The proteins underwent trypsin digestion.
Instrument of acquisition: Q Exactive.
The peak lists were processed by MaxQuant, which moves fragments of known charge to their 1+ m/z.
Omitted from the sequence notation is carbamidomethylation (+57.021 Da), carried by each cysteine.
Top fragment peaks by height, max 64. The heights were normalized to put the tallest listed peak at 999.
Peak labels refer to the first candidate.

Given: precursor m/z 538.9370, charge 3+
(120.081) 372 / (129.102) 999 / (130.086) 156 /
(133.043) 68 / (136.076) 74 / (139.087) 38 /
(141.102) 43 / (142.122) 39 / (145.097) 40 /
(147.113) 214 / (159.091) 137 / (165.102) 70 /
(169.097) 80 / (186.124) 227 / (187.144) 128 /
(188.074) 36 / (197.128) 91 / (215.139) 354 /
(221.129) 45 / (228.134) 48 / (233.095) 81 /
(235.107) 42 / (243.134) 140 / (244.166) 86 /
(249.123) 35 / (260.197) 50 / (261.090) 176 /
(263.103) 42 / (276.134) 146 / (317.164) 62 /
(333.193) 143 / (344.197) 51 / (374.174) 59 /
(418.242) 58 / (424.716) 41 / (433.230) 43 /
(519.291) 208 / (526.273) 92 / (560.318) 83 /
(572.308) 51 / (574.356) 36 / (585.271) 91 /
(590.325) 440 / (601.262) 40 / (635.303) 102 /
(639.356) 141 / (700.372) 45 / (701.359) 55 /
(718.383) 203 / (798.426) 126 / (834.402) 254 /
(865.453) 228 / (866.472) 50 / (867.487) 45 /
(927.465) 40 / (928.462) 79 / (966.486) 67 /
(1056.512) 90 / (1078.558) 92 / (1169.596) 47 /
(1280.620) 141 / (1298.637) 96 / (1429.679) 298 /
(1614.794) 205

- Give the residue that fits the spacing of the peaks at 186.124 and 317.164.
  The spacing of 131.040 matches methionine (M), whose residue mass is 131.040.

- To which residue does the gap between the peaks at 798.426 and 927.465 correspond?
  Measured gap 129.039 versus residue mass 129.043: a match to glutamate (E).

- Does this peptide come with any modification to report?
  Nope.

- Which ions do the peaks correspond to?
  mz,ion
147.113,y1 +K
333.193,y2 +W
560.318,y4 +NI
798.426,y6 +TH
927.465,y7 +E
1056.512,y8 +E
1169.596,y9 +L
1298.637,y10 +E
1429.679,y11 +M
186.124,b2 +GK
317.164,b3 +M
585.271,b10^2+
129.102,y1-H2O
130.086,y1-NH3
1280.620,y10-H2O
169.097,b2-NH3
1614.794,prec
374.174,internal-MEL
159.091,immonium W

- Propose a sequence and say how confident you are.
  1. GKMELEETHNIWK (99%)

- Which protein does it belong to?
  NADH dehydrogenase [ubiquinone] 1 alpha subcomplex subunit 6 (NEMVEDRAFT_v1g193830, A7SUW1), residues 84 to 96.